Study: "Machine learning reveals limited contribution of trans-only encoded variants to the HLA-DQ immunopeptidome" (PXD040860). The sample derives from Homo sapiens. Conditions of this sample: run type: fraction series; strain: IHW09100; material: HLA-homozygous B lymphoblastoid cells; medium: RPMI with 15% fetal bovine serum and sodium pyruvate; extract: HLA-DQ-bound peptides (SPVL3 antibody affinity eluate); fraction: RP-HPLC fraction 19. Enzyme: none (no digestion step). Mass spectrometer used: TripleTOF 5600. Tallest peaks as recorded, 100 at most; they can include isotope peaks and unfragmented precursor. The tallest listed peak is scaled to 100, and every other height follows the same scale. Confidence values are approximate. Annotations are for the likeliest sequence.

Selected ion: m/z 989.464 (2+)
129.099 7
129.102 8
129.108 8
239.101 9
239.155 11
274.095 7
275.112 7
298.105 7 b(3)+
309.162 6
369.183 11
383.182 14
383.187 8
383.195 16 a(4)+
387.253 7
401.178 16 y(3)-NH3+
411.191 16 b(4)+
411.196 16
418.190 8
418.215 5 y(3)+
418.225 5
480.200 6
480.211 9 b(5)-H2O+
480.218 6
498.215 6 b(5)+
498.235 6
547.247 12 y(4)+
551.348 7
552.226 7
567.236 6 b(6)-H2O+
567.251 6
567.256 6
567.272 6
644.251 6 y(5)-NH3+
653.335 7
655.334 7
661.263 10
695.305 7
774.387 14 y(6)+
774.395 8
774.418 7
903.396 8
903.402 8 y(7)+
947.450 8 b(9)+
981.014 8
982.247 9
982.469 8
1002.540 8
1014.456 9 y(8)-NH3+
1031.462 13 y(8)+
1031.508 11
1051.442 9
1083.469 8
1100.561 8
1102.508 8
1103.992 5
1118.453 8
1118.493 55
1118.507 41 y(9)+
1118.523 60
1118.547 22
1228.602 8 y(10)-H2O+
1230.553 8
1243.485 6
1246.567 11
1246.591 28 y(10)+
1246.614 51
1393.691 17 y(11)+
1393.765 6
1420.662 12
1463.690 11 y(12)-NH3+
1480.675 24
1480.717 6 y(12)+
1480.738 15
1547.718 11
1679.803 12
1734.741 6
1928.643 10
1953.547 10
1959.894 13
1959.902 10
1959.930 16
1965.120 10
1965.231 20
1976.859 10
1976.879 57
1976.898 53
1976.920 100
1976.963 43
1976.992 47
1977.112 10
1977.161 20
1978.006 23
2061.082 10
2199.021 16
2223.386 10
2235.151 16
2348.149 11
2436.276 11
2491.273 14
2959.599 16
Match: [Gln->pyro-Glu]-QADLSSFKSQELNERNE
Match probability: 99%
Molecular formula: C82H128N24O33
Calculated mass: 1976.9076 Da
Share of listed intensity explained: 18%
Bonds covered: 11 of 16
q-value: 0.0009
Protein: Low affinity immunoglobulin epsilon Fc receptor (FCER2, P06734)